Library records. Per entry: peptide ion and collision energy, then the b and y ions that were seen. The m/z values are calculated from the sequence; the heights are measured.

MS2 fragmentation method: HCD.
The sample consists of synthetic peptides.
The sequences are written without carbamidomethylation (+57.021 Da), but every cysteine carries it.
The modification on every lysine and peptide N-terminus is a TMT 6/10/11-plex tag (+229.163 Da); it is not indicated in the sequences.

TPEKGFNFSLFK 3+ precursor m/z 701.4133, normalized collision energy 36
331.218(7499) = b1
376.276(3798) = y1
457.789(1100) = b4++
486.300(700) = b5++
523.344(4199) = y2
557.313(1000) = b3
559.834(1700) = b6++
594.834(400) = y8++
616.856(3501) = b7++
636.428(2800) = y3
690.390(2600) = b8++
723.460(3798) = y4
733.906(3100) = b9++
773.463(1600) = y9++
790.448(1800) = b10++
837.985(500) = y10++
863.982(1000) = b11++
870.529(1700) = y5
886.511(9999) = y11++
984.572(1500) = y6
1131.640(500) = y7
1188.661(1100) = y8
1232.704(400) = b7

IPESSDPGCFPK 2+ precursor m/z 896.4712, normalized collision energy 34
343.254(9999) = b1
376.276(900) = y1
440.307(100) = b2
467.755(300) = y6++
473.328(6498) = y2
569.350(600) = b3
620.397(1100) = y3
656.382(200) = b4
725.348(700) = y11++
743.414(200) = b5
780.428(400) = y4
837.449(300) = y5
858.441(3100) = b6
934.502(6000) = y6
1049.529(200) = y7
1136.561(200) = y8
1172.546(200) = b9
1223.593(200) = y9
1319.614(200) = b10
1449.688(1300) = y11

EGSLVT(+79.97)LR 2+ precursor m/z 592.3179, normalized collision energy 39
175.119(9999) = y1
288.203(5698) = y2
359.213(2199) = b1
416.234(600) = b2
503.266(3300) = b3
616.350(6401) = b4
715.419(3899) = b5

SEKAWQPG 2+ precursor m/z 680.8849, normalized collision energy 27
173.092(700) = y2
437.774(200) = b4++
446.245(200) = b2
530.813(1100) = b5++
594.843(9999) = b6++
643.369(200) = b7++
874.540(200) = b4
915.525(100) = y6
1060.619(600) = b5
1188.678(800) = b6

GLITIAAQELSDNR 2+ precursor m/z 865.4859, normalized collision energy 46
175.119(3701) = y1
287.192(8300) = b1
289.162(9999) = y2
400.276(7900) = b2
404.189(400) = y3
491.221(400) = y4
513.360(4499) = b3
604.305(900) = y5
614.407(5600) = b4
727.492(2199) = b5
733.348(300) = y6
798.529(1999) = b6
861.406(100) = y7
869.566(700) = b7
932.443(300) = y8
997.624(200) = b8
1003.480(300) = y9
1116.564(200) = y10
1217.612(200) = y11
1330.696(100) = y12

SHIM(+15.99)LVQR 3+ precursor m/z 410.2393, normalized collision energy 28
175.119(6450) = y1
201.627(107) = y3++
227.634(4838) = b2++
258.169(215) = y4++
284.176(5805) = b3++
303.178(1612) = y2
317.202(1183) = b1
331.686(968) = y5++
357.694(7636) = b4++
388.228(2151) = y6++
402.246(2258) = y3
414.236(1612) = b5++
454.261(9999) = b2
463.770(215) = b6++
515.330(3547) = y4
567.345(645) = b3
662.365(1936) = y5
775.449(215) = y6
827.465(323) = b5

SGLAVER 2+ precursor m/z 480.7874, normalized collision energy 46
175.119(9999) = y1
304.162(900) = y2
317.202(1100) = b1
374.224(3300) = b2
403.230(500) = y3
474.267(700) = y4
487.308(8598) = b3
558.345(8798) = b4
587.351(300) = y5
644.373(900) = y6
657.413(900) = b5

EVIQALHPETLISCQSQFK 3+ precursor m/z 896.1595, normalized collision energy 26
359.213(900) = b1
376.276(3300) = y1
458.281(1400) = b2
510.806(2900) = b7++
523.344(2199) = y2
559.332(200) = b8++
571.365(1600) = b3
623.853(1700) = b9++
651.403(1200) = y3
674.377(2400) = b10++
699.424(2700) = b4
730.919(1999) = b11++
738.435(2800) = y4
770.461(7201) = b5
787.461(1800) = b12++
830.977(400) = b13++
833.937(800) = y12++
866.493(1700) = y5
883.545(9999) = b6
902.467(700) = y13++
975.022(400) = b15++
1018.538(300) = b16++
1020.604(3701) = b7
1026.524(2300) = y6
1082.567(300) = b17++
1113.556(7299) = y7
1164.633(200) = y18++
1226.640(2700) = y8
1339.724(1000) = y9
1440.772(1000) = y10
1569.814(400) = y11
1666.867(2400) = y12

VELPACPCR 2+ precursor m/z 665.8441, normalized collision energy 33
175.119(4099) = y1
329.239(5400) = b1
432.202(1899) = y3
458.281(9999) = b2
571.365(8598) = b3
663.270(700) = y5
739.455(3300) = b5
760.323(9301) = y6
873.407(4399) = y7
899.486(5698) = b6
1002.450(5898) = y8
1156.569(1200) = b8

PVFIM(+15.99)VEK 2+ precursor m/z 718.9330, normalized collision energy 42
327.223(889) = b1
376.276(6220) = y1
426.291(9223) = b2
505.318(3776) = y2
573.360(9999) = b3
604.387(2444) = y3
686.444(4665) = b4
751.422(222) = y4
833.479(444) = b5
864.506(222) = y5
932.548(111) = b6

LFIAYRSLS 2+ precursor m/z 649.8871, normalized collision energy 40
219.134(700) = y2
343.254(7402) = b1
462.267(800) = y4
490.323(7900) = b2
497.308(5698) = b6++
540.824(1600) = b7++
597.366(800) = b8++
603.407(8398) = b3
625.330(800) = y5
674.444(9999) = b4
696.367(1999) = y6
809.452(2800) = y7
837.507(3300) = b5
956.520(5800) = y8
1080.640(1000) = b7

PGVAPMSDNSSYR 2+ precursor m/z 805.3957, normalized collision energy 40
175.119(4499) = y1
338.182(1100) = y2
384.244(5600) = b2
425.214(900) = y3
483.313(8300) = b3
512.246(900) = y4
554.350(7797) = b4
626.289(9999) = y5
651.403(200) = b5
741.316(700) = y6
782.443(1200) = b6
828.348(600) = y7
869.475(500) = b7
984.502(1400) = b8
1056.442(2600) = y9
1127.479(1500) = y10
1226.547(300) = y11
1272.609(300) = b11
1283.568(400) = y12